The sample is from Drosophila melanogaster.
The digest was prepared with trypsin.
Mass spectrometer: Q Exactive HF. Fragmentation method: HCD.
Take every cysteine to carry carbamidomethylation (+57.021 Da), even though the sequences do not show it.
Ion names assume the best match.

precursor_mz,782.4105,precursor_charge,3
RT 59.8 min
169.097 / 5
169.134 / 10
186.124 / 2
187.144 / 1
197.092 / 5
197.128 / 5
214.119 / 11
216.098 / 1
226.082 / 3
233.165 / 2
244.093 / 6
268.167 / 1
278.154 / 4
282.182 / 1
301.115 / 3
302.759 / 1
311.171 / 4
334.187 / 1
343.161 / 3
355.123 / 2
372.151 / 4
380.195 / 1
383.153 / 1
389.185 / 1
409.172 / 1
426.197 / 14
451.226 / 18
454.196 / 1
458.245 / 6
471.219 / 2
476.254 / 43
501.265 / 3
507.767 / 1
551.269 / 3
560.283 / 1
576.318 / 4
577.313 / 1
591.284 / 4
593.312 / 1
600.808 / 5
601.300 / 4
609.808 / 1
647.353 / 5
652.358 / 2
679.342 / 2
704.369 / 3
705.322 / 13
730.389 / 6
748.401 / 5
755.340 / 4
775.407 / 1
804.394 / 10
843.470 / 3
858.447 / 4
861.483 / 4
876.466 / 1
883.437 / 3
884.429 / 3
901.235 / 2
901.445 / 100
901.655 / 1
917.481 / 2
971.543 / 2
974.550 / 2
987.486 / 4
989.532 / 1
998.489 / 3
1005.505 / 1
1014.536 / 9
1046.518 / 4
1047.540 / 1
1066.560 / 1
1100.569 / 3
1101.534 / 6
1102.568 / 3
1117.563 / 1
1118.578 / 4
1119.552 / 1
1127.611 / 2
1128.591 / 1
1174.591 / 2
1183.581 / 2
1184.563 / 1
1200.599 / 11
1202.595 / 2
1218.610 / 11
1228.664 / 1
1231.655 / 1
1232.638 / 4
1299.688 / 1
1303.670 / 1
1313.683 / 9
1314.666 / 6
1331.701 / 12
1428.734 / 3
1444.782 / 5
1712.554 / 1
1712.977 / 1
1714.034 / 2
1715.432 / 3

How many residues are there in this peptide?
Residue count: 22.

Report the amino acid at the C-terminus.
K (lysine).

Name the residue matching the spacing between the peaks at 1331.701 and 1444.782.
The two peaks differ by 113.081; this matches leucine or isoleucine (L/I), residue mass 113.084.

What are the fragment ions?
{"internal-AP": 169.097, "internal-PV-CO": 169.134, "a2": 186.124, "b2-NH3": 197.092, "internal-PV": 197.128, "b2": 214.119, "internal-NE-CO": 216.098, "internal-NE-H2O": 226.082, "internal-NE": 244.093, "internal-APV": 268.167, "y2": 278.154, "internal-NEG": 301.115, "internal-PVN": 311.171, "internal-PVH": 334.187, "b3": 343.161, "internal-NEGA": 372.151, "internal-HLE": 380.195, "b4-NH3": 383.153, "internal-PVND": 426.197, "y8(2+)": 451.226, "b5-NH3": 454.196, "y4-H2O": 458.245, "b5": 471.219, "y4": 476.254, "y9(2+)": 507.767, "internal-PVHLE": 576.318, "y5": 591.284, "b12-H2O(2+)": 600.808, "b12-NH3(2+)": 601.300, "b12(2+)": 609.808, "internal-PVHLEA": 647.353, "y6": 705.322, "b8": 804.394, "y8-H2O": 883.437, "y8-NH3": 884.429, "y8": 901.445, "b9": 917.481, "y9": 1014.536, "b10": 1046.518, "y20(2+)": 1066.560, "b11": 1117.563, "y10": 1127.611, "b12-H2O": 1200.599, "b12": 1218.610, "y11": 1228.664, "y12": 1299.688, "b13-H2O": 1313.683, "b13-NH3": 1314.666, "b13": 1331.701, "y13": 1428.734, "b14": 1444.782}

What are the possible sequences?
1. VNEGAPVHLEATLIPVNDPTMK: 0.99

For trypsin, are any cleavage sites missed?
No missed sites.